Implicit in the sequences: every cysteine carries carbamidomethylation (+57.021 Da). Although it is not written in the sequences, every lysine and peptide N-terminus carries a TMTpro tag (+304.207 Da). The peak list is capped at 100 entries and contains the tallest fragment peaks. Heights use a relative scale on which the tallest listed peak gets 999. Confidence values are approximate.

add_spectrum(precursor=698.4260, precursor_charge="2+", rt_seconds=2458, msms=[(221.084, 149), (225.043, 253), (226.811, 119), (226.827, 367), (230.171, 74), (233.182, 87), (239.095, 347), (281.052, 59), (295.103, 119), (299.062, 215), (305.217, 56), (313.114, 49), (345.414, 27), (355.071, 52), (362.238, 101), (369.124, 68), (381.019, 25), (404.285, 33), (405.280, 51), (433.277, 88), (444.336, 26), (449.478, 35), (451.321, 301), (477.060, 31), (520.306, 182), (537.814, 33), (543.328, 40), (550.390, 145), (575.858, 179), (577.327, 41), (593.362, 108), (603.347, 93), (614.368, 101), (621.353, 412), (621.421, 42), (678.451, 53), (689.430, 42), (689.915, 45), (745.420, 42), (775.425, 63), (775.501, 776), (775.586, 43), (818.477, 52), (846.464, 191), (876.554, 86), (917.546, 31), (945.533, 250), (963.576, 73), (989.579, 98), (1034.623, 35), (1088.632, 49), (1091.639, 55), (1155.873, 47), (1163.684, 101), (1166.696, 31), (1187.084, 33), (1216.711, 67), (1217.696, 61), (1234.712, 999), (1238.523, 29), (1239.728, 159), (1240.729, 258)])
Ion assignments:
whole tag 305.217
b1 362.238
a2 405.280
b2 433.277
y1 451.321
b3 520.306
y2 550.390
a4 593.362
b4-H2O 603.347
b4 621.353
y3 621.421
y4 678.451
precursor-H2O²⁺ 689.430
precursor-NH3²⁺ 689.915
b6 775.425
y5 775.501
b7 846.464
y6 876.554
b8 945.533
y7 963.576
y8 1034.623
Peptide: GASTPGAVK (prob. 99%)
Mods: only the fixed ones
Elemental formula: C49[13C]14H108N12[15N]4O18
Calculated monoisotopic mass: 1394.8379 Da
Precursor error: -0.3 ppm
Explained intensity: 41%
Cleavages seen: 8 of 8
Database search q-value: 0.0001
Protein match: Uncharacterized protein (Bd2351, Q6MKN7)
Location: 214-222
Taxon: Bdellovibrio bacteriovorus

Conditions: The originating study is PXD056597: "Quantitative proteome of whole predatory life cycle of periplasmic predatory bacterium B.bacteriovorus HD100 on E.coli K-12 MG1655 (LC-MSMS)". In terms of species, the sample is from Bdellovibrio bacteriovorus HD100. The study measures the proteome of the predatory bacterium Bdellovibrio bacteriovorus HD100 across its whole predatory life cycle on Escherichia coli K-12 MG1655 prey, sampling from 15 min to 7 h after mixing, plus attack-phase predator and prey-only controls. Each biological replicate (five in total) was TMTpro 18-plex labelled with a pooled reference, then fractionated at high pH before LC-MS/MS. Conditions of this sample: strain: HD100 and K-12 MG1655; material: cell pellet; genotype: wild type; medium: Ca/HEPES buffer. Enzyme used for proteolysis: trypsin. The mass spectrometer was Orbitrap Fusion Lumos.